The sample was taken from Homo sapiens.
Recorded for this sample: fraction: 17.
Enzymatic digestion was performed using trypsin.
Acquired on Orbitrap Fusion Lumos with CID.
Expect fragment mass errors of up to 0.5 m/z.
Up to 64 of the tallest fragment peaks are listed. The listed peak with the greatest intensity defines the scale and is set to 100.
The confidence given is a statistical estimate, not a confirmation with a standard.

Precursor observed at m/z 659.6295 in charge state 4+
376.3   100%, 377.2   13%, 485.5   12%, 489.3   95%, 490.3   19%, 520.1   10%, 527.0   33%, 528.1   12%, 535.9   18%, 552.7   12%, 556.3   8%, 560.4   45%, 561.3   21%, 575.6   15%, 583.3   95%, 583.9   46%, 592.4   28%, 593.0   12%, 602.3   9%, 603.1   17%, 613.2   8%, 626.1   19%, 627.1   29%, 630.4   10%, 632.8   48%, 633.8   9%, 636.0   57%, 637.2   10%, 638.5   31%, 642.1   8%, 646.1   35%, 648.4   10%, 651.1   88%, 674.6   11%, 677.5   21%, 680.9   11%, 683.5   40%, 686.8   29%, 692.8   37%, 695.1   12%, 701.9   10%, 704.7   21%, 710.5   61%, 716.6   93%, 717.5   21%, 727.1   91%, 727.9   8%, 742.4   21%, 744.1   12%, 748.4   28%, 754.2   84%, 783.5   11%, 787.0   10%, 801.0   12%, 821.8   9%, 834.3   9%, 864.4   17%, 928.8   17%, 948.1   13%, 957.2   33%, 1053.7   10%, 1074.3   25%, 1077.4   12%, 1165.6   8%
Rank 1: [+229.1629]-LLALEEATLSTDLQQGYALK[+229.1629] 0.99
Mods: a TMT 6/10/11-plex tag on the N-terminus and a TMT 6/10/11-plex tag on K20
Chemical formula: C113[13C]8H201N25[15N]2O37
Error: +0.1 ppm
Intensity explained: 39%
Bond coverage: 12 of 19
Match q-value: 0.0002
Protein: E3 ubiquitin-protein ligase UBR4 (UBR4, Q5T4S7)
Species: Homo sapiens
Precursor neutral mass: 2634.489 Da
Ion assignments: y(1) at 376.3 | y(2) at 489.3 | y(3) at 560.4 | y(8)^2 at 575.6 | y(10)^2 at 683.5 | y(11)^2 at 727.1 | y(12)^2 at 783.5 | y(13)^2 at 834.3 | b(10)^2 at 636.0 | b(11)^2 at 686.8 | b(12)^2 at 744.1 | b(14)^2 at 864.4 | b(15)^2 at 928.8 | b(16)^2 at 957.2 | b(18)^2 at 1074.3 | b(9)-H2O at 1165.6 | b(10)-H2O^2 at 627.1 | y(1) M+1 at 377.2 | y(2) M+1 at 490.3 | y(3) M+1 at 561.3